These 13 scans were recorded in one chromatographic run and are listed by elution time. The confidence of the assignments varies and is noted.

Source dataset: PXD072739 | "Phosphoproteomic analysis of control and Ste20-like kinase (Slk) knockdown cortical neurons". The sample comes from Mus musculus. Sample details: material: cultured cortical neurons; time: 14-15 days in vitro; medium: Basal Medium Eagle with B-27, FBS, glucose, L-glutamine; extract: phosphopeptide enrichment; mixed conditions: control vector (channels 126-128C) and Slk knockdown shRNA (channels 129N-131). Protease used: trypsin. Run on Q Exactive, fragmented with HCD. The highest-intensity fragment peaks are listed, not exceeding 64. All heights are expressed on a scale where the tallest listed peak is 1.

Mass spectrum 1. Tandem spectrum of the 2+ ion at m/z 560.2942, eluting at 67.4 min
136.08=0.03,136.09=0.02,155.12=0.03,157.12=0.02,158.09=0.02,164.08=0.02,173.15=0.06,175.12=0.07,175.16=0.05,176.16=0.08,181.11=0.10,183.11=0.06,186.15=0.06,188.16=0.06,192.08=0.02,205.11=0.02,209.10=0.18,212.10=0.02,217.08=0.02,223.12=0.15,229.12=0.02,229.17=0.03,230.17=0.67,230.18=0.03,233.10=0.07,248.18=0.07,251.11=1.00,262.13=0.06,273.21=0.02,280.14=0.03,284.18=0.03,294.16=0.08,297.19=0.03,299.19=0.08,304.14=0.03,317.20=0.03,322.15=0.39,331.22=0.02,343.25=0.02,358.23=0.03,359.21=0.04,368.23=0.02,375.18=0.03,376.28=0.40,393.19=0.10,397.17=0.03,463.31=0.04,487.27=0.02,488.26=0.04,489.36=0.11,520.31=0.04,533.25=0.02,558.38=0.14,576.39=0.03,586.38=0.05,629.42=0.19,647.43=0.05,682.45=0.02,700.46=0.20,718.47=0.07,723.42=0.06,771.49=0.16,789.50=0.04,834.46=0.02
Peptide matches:
  (ac)-AHAAAS(ph)IK(tmt) - 99%
Monoisotopic mass: 1118.5688 Da
Bonds covered: 5 of 7
Source protein: Isoform 7 of Ankyrin-2 (Ank2, Q8C8R3-7)
Marked peaks: 376.28: y1, 489.36: y2, 251.11: b2, 322.15: b3, 393.19: b4, 558.38: y3-H3PO4, 629.42: y4-H3PO4, 700.46: y5-H3PO4, 771.49: y6-H3PO4, 233.10: b2-H2O, 304.14: b3-H2O, 375.18: b4-H2O, 533.25: b6-H3PO4, 223.12: a2, 294.16: a3, 181.11: internal HA-CO, 209.10: internal HA, 280.14: internal HAA, 230.17: cleaved tag

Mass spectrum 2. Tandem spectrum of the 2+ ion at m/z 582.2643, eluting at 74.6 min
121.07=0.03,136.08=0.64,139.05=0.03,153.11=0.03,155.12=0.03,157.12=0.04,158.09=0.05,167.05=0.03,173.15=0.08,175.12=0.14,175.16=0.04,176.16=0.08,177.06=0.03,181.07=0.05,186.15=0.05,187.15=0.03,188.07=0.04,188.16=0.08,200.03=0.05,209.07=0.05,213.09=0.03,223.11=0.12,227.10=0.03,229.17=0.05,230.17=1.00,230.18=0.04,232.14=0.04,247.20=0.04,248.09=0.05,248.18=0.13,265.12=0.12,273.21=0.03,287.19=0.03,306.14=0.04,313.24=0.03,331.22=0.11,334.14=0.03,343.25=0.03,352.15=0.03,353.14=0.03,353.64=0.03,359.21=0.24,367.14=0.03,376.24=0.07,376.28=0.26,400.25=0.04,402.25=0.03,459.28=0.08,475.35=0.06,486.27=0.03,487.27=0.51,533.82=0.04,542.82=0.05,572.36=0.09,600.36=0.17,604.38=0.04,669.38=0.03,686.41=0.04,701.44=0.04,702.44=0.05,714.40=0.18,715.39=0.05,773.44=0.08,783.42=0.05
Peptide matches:
  (tmt)-EQLNSYT(ph) - 90%
  (tmt)-EQLNS(ph)YT - 10%
Monoisotopic mass: 1162.5110 Da
Bonds covered: 5 of 6
Source protein: Neuronal membrane glycoprotein M6-b (Gpm6b, P35803)
Marked peaks (first sequence): 200.03: y1, 359.21: b1, 487.27: b2, 600.36: b3, 714.40: b4, 265.12: y2-H3PO4, 352.15: y3-H3PO4, 783.42: b5-H2O, 331.22: a1, 459.28: a2, 572.36: a3, 686.41: a4, 136.08: Imm-Y, 230.17: cleaved tag

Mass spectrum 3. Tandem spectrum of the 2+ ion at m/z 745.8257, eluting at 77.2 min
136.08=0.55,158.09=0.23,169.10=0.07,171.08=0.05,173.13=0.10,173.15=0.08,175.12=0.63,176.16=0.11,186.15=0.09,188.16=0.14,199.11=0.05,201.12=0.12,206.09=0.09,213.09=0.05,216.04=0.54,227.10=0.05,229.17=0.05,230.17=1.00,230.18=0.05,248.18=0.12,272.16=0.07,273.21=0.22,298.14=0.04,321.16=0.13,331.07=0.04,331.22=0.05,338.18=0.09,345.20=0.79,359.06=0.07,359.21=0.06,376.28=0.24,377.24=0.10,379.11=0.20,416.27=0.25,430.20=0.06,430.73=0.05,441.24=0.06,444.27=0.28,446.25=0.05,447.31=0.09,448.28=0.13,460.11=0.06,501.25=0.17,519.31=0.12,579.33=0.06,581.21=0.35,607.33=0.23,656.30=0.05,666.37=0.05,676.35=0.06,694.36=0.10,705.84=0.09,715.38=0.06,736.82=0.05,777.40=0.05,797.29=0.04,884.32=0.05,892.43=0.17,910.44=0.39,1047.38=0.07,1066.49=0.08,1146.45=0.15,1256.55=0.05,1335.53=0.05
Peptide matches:
  (tmt)-DVYSTDY(ph)YR - 98%
Monoisotopic mass: 1489.6329 Da
Bonds covered: 7 of 8
Marked peaks: 175.12: y1, 338.18: y2, 581.21: y3, 797.29: y5, 884.32: y6, 1047.38: y7, 1146.45: y8, 345.20: b1, 444.27: b2, 607.33: b3, 694.36: b4, 910.44: b6, 158.09: y1-NH3, 321.16: y2-NH3, 676.35: b4-H2O, 777.40: b5-H2O, 892.43: b6-H2O, 416.27: a2, 579.33: a3, 666.37: a4, 736.82: precursor-H2O²⁺, 331.07: internal DY(ph)-CO, 359.06: internal DY(ph), 460.11: internal TDY(ph), 136.08: Imm-Y, 216.04: Imm-Y(ph), 230.17: cleaved tag

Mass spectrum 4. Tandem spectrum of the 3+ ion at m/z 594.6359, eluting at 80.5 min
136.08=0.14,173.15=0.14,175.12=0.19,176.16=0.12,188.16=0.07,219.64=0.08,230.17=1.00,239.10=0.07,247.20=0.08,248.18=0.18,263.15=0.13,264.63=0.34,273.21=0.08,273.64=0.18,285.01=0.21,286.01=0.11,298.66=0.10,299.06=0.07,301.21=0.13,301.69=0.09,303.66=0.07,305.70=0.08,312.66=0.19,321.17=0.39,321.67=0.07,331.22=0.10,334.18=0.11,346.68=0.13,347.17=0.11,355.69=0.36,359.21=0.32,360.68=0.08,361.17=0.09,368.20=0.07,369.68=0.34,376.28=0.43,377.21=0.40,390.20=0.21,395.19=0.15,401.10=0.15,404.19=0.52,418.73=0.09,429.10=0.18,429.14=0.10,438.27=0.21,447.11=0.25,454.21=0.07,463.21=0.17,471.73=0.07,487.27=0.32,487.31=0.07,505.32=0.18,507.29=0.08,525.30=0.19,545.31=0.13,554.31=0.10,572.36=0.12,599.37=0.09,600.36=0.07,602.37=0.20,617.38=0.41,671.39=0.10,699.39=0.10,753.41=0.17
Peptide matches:
  (tmt)-AHSLDM(ox)LS(ph)PEK(tmt) - 99%
Monoisotopic mass: 1780.8836 Da
Bonds covered: 7 of 10
Source protein: Potassium channel subfamily K member 10 (Kcnk10, Q8BUW1)
Marked peaks: 376.28: y1, 505.32: y2, 602.37: y3, 301.69: y3²⁺, 301.21: b1, 438.27: b2, 219.64: b2²⁺, 525.30: b3, 263.15: b3²⁺, 753.41: b5, 377.21: b5²⁺, 487.31: y2-H2O, 671.39: y4-H3PO4, 507.29: b3-H2O, 368.20: b5-H2O²⁺, 273.21: a1, 230.17: cleaved tag

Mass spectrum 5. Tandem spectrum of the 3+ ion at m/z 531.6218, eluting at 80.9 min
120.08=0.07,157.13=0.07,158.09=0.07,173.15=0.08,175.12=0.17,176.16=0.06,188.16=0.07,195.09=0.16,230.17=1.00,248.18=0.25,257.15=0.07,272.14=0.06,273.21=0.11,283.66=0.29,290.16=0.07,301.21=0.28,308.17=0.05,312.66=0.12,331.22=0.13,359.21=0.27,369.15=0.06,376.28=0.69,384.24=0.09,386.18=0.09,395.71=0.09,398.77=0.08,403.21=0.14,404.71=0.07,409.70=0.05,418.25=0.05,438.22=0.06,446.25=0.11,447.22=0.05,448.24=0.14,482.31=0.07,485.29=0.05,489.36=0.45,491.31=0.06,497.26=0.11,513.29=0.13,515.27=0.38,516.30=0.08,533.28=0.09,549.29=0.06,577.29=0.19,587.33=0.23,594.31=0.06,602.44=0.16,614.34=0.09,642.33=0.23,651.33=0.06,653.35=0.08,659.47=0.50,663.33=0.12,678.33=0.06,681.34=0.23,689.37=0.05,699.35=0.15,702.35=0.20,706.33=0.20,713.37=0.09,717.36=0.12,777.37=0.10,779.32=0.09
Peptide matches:
  (tmt)-ESS(ph)PSHGLLK(tmt) - 70%
  (tmt)-ESSPS(ph)HGLLK(tmt) - 30%
Source protein: Deubiquitinating protein VCPIP1 (Vcpip1, Q8CDG3)
Marked peaks (first sequence): 376.28: y1, 489.36: y2, 602.44: y3, 659.47: y4, 398.77: y5²⁺, 359.21: b1, 446.25: b2, 515.27: b3-H3PO4, 699.35: b5-H3PO4, 779.32: b5-H2O, 447.22: b7-H3PO4²⁺, 331.22: a1, 418.25: a2, 308.17: internal HGL, 230.17: cleaved tag

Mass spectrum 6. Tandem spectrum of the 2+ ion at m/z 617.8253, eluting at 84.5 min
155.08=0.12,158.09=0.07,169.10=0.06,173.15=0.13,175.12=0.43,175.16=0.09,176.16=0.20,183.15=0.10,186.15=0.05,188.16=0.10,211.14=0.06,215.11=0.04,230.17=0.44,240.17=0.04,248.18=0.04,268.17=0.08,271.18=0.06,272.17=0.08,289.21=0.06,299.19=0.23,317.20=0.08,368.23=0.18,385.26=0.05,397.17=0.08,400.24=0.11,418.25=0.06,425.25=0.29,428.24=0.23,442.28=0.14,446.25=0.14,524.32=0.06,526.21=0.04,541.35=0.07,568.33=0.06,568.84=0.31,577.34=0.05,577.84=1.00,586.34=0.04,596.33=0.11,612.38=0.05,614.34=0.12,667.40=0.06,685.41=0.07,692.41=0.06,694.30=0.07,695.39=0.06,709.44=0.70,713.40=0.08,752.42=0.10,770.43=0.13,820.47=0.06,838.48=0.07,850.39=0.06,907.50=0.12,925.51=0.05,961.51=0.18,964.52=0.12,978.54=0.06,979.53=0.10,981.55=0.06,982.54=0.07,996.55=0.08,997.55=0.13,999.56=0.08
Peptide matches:
  (tmt)-S(ph)EPAVGPLR - 99%
Monoisotopic mass: 1233.6321 Da
Bonds covered: 7 of 8
Source protein: Sorbin and SH3 domain-containing protein 2 (Sorbs2, Q3UTJ2)
Marked peaks: 175.12: y1, 385.26: y3, 442.28: y4, 541.35: y5, 271.18: y5²⁺, 612.38: y6, 709.44: y7, 838.48: y8, 397.17: b1, 526.21: b2, 694.30: b4, 850.39: b6, 158.09: y1-NH3, 368.23: y3-NH3, 425.25: y4-NH3, 524.32: y5-NH3, 692.41: y7-NH3, 820.47: y8-H2O, 428.24: b2-H3PO4, 596.33: b4-H3PO4, 695.39: b5-H3PO4, 752.42: b6-H3PO4, 568.84: precursor-H3PO4²⁺, 155.08: internal GP, 169.10: internal PA, 183.15: internal PL-CO, 211.14: internal PL, 268.17: internal PAV, 230.17: cleaved tag

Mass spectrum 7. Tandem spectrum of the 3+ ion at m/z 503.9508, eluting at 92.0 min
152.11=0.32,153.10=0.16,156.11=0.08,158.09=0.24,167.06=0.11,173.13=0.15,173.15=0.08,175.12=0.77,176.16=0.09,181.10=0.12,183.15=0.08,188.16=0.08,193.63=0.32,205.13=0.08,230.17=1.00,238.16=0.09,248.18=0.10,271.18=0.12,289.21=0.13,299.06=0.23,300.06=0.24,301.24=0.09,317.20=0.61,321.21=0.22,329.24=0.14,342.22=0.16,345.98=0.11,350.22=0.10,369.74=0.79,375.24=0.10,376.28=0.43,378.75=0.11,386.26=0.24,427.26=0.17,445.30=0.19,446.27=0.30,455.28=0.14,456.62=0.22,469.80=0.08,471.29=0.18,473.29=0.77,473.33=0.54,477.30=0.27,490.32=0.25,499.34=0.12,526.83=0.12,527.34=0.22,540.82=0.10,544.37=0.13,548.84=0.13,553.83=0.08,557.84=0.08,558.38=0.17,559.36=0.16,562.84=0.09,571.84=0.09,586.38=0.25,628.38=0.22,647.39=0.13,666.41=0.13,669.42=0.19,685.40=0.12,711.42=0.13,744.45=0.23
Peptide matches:
  (tmt)-SPLRTS(ph)LASLR - 90%
  (tmt)-SPLRT(ph)SLASLR - 5%
Monoisotopic mass: 1508.8279 Da
Bonds covered: 7 of 10
Source protein: Junctophilin-1 (Jph1, Q9ET80)
Marked peaks (first sequence): 175.12: y1, 375.24: y3, 446.27: y4, 559.36: y5, 317.20: b1, 527.34: b3, 342.22: b4²⁺, 158.09: y1-NH3, 271.18: y2-NH3, 628.38: y6-H3PO4, 666.41: b4-NH3, 427.26: b6-H3PO4²⁺, 562.84: b9-H3PO4²⁺, 289.21: a1, 386.26: a2, 499.34: a3, 471.29: precursor-H3PO4³⁺, 230.17: cleaved tag

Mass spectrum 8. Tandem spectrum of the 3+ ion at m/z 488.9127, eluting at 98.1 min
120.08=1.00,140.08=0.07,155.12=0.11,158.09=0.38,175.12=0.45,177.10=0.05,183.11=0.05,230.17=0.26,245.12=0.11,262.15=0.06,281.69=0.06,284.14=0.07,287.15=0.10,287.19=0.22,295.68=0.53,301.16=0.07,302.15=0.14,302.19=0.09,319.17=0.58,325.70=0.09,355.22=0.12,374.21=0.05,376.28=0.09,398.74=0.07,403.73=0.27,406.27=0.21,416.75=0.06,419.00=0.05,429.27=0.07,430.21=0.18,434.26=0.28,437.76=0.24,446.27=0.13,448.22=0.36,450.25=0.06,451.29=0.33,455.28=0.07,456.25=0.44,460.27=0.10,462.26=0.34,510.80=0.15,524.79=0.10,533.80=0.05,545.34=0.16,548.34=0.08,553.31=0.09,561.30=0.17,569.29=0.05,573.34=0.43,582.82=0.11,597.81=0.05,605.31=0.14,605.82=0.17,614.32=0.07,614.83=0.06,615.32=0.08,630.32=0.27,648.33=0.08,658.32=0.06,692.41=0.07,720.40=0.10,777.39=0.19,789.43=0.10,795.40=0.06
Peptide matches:
  (tmt)-GFRFS(ph)LEGSR - 99%
Monoisotopic mass: 1463.7125 Da
Bonds covered: 8 of 9
Source protein: Sodium channel protein type 2 subunit alpha (Scn2a, B1AWN6)
Marked peaks: 175.12: y1, 262.15: y2, 319.17: y3, 448.22: y4, 561.30: y5, 287.19: b1, 434.26: b2, 295.68: b3²⁺, 158.09: y1-NH3, 245.12: y2-NH3, 301.16: y3-H2O, 302.15: y3-NH3, 430.21: y4-H2O, 630.32: y6-H3PO4, 777.39: y7-H3PO4, 573.34: b3-NH3, 720.40: b4-NH3, 403.73: b5-H3PO4²⁺, 460.27: b6-H3PO4²⁺, 524.79: b7-H3PO4²⁺, 553.31: b8-H3PO4²⁺, 406.27: a2, 456.25: precursor-H3PO4³⁺, 120.08: Imm-F, 230.17: cleaved tag

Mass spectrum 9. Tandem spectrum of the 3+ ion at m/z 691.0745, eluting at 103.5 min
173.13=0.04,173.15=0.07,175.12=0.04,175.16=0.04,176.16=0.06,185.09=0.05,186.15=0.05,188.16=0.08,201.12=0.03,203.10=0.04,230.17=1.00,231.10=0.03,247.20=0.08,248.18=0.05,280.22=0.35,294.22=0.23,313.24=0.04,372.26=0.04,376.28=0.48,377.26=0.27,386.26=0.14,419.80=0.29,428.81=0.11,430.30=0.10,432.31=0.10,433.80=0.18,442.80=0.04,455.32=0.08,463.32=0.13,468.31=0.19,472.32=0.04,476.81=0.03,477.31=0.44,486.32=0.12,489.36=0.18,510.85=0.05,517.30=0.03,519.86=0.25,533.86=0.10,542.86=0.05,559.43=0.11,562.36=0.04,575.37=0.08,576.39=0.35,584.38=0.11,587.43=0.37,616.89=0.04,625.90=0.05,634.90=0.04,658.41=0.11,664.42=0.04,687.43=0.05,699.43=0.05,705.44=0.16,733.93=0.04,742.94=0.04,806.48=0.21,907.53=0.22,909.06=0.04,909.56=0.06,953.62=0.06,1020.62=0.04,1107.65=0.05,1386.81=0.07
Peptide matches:
  (tmt)-K(tmt)PS(ph)ISITTESLK(tmt) - 90%
  (tmt)-K(tmt)PSIS(ph)ITTESLK(tmt) - 5%
Monoisotopic mass: 2070.1946 Da
Bonds covered: 9 of 11
Source protein: Apoptotic chromatin condensation inducer in the nucleus (Acin1, Q9JIX8)
Marked peaks (first sequence): 376.28: y1, 489.36: y2, 576.39: y3, 705.44: y4, 806.48: y5, 907.53: y6, 1020.62: y7, 1107.65: y8, 587.43: b1, 294.22: b1²⁺, 687.43: y4-H2O, 1386.81: y11-H3PO4, 377.26: b3-H3PO4²⁺, 433.80: b4-H3PO4²⁺, 953.62: b5-H3PO4, 477.31: b5-H3PO4²⁺, 517.30: b5-H2O²⁺, 533.86: b6-H3PO4²⁺, 584.38: b7-H3PO4²⁺, 634.90: b8-H3PO4²⁺, 699.43: b9-H3PO4²⁺, 742.94: b10-H3PO4²⁺, 559.43: a1, 658.41: precursor-H3PO4³⁺, 173.13: internal IS-CO, 185.09: internal TT-H2O, 201.12: internal IS, 203.10: internal TT, 231.10: internal TE, 230.17: cleaved tag

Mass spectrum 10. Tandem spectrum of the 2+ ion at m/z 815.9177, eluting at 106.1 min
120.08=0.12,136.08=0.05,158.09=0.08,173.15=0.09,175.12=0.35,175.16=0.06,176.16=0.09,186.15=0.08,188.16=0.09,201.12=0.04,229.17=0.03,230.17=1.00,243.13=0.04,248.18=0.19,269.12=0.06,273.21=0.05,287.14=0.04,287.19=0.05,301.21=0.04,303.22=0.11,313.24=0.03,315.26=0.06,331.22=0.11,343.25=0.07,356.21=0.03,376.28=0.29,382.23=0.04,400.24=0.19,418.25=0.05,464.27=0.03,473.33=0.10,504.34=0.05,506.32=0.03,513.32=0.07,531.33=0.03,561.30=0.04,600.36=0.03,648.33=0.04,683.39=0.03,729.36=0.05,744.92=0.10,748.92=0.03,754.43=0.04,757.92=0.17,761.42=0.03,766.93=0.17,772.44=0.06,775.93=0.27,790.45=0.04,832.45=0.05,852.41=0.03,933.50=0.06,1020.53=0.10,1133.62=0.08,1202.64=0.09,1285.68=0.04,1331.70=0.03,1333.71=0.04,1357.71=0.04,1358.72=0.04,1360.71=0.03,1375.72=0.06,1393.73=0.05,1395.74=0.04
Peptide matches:
  (tmt)-TS(ph)LSTALSSGLER - 80%
  (tmt)-TSLS(ph)TALSSGLER - 15%
Source protein: Rab11 family-interacting protein 5 (Rab11fip5, Q8R361)
Marked peaks (first sequence): 175.12: y1, 561.30: y5, 648.33: y6, 761.42: y7, 832.45: y8, 933.50: y9, 1020.53: y10, 1133.62: y11, 331.22: b1, 158.09: y1-NH3, 287.14: y2-NH3, 1202.64: y12-H3PO4, 400.24: b2-H3PO4, 513.32: b3-H3PO4, 600.36: b4-H3PO4, 772.44: b6-H3PO4, 852.41: b6-H2O, 303.22: a1, 766.93: precursor-H3PO4²⁺, 230.17: cleaved tag

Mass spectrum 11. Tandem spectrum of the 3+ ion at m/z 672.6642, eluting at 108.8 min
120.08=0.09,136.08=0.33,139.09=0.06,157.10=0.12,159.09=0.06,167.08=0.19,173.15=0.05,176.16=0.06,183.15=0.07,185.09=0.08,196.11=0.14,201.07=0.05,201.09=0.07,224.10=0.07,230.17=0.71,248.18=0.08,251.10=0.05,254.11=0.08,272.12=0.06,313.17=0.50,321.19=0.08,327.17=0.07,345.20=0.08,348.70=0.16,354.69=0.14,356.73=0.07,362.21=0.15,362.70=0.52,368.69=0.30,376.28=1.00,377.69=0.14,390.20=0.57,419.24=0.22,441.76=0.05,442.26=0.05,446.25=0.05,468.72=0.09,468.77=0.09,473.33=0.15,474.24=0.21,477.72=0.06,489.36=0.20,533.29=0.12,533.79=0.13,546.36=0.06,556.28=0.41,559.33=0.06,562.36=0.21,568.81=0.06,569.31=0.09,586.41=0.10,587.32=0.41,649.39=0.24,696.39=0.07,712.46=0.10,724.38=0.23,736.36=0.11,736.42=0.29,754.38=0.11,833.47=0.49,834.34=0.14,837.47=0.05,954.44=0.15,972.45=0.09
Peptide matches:
  (tmt)-C(cam)PS(ph)PTMSLPSSWK(tmt) - 99%
Monoisotopic mass: 2014.9663 Da
Bonds covered: 6 of 12
Source protein: Synaptopodin (Synpo, Q8CC35)
Marked peaks: 376.28: y1, 562.36: y2, 649.39: y3, 736.42: y4, 833.47: y5, 390.20: b1, 556.28: b3-H3PO4, 754.38: b5-H3PO4, 834.34: b5-H2O, 972.45: b7-H3PO4, 362.21: a1, 254.11: internal PSS-H2O, 272.12: internal PSS, 159.09: Imm-W, 230.17: cleaved tag

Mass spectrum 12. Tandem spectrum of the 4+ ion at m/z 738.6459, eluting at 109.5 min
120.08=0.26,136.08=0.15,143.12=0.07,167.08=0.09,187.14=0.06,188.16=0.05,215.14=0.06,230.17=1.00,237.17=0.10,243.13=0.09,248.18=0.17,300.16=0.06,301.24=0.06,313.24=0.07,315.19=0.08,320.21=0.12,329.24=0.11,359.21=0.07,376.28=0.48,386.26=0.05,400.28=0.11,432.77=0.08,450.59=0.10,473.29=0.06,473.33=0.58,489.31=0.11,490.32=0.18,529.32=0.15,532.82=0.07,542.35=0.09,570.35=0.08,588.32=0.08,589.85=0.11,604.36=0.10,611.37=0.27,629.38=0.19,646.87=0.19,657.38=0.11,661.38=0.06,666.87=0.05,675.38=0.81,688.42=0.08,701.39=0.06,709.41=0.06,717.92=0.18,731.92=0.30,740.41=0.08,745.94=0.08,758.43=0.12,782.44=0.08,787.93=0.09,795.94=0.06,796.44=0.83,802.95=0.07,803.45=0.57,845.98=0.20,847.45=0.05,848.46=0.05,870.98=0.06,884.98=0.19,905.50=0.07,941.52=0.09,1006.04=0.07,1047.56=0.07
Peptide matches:
  (tmt)-VAEQTFIK(tmt)DDYLETLSS(ph)PK(tmt) - 95%
  (tmt)-VAEQTFIK(tmt)DDYLETLS(ph)SPK(tmt) - 5%
Monoisotopic mass: 2950.5549 Da
Bonds covered: 14 of 18
Source protein: SH3-containing GRB2-like protein 3-interacting protein 1 (Sgip1, Q8VD37)
Marked peaks (first sequence): 376.28: y1, 473.33: y2, 237.17: y2²⁺, 329.24: b1, 400.28: b2, 529.32: b3, 657.38: b4, 758.43: b5, 905.50: b6, 688.42: b8²⁺, 745.94: b9²⁺, 803.45: b10²⁺, 884.98: b11²⁺, 941.52: b12²⁺, 1006.04: b13²⁺, 542.35: y3-H3PO4, 629.38: y4-H3PO4, 315.19: y4-H3PO4²⁺, 740.41: b5-H2O, 1047.56: b14-H2O²⁺, 301.24: a1, 588.32: internal K(tmt)DD, 120.08: Imm-F, 136.08: Imm-Y, 230.17: cleaved tag

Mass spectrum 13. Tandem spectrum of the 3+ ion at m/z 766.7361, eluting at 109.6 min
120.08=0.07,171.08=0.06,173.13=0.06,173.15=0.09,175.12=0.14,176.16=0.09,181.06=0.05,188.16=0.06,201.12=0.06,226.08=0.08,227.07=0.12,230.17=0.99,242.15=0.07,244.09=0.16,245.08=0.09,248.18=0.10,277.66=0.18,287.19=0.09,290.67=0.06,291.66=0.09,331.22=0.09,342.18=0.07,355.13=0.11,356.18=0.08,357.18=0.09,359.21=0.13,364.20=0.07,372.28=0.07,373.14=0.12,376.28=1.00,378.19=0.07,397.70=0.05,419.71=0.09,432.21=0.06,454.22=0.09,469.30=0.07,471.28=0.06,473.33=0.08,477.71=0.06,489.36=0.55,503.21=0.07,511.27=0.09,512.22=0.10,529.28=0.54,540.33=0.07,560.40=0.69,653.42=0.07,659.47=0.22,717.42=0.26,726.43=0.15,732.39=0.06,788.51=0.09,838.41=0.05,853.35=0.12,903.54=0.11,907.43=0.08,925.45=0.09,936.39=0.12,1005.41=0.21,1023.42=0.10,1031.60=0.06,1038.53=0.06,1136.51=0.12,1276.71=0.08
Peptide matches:
  (tmt)-ETS(ph)PETSLIQDEVALK(tmt) - 85%
  (tmt)-ET(ph)SPETSLIQDEVALK(tmt) - 15%
Monoisotopic mass: 2297.1809 Da
Bonds covered: 9 of 15
Source protein: Microtubule-associated protein 2 (Map2, P20357)
Marked peaks (first sequence): 376.28: y1, 489.36: y2, 560.40: y3, 659.47: y4, 788.51: y5, 903.54: y6, 1031.60: y7, 359.21: b1, 853.35: b5, 529.28: b3-H3PO4, 936.39: b6-H2O, 1023.42: b7-H2O, 1136.51: b8-H2O, 331.22: a1, 173.13: internal SL-CO, 201.12: internal SL, 227.07: internal DE-H2O, 242.15: internal IQ, 244.09: internal QD, 245.08: internal DE, 355.13: internal QDE-H2O, 357.18: internal IQD, 373.14: internal QDE, 230.17: cleaved tag